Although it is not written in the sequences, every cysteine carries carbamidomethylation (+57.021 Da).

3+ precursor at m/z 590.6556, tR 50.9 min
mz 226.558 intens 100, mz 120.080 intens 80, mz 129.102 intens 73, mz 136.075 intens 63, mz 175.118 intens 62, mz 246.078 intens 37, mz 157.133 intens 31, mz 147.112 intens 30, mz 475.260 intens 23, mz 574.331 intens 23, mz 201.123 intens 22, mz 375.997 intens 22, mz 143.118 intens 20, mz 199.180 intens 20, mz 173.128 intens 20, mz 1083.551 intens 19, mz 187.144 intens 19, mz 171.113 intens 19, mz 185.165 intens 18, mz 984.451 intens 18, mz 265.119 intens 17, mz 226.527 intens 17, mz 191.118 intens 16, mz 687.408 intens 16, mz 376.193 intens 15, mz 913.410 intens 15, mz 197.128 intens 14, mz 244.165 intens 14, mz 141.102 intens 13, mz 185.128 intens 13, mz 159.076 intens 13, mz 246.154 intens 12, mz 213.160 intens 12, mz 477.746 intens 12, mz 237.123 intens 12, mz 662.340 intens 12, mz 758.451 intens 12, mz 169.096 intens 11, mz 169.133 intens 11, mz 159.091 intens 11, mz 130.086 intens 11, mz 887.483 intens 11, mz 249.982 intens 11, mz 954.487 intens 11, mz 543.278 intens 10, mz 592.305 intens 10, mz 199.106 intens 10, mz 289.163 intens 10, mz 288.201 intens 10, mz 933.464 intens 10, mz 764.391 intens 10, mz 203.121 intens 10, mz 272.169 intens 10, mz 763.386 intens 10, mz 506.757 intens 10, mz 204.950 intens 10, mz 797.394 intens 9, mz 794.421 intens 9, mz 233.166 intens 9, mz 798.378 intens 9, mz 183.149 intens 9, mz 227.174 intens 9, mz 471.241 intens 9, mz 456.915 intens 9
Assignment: ASGRPELTEAAIVVSGGR (almost certain)
Mods: none; Mass error: +1.0 ppm; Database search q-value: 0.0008
Peak identities: 159.08 -> b2+, 175.12 -> y1+, 289.16 -> y3+, 376.19 -> y4+, 471.24 -> b9++, 475.26 -> y5+, 506.76 -> b10++, 574.33 -> y6+, 687.41 -> y7+, 758.45 -> y8+, 794.42 -> b8-H2O+, 1083.55 -> b11+

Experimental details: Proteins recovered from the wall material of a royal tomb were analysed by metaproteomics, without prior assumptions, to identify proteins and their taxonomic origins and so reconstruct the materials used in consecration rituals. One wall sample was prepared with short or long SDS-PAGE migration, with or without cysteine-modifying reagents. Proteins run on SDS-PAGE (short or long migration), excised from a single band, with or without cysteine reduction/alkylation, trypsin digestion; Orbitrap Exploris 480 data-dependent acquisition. Sample conditions: material: tomb wall material. Digested with trypsin. The instrument used was Orbitrap Exploris 480.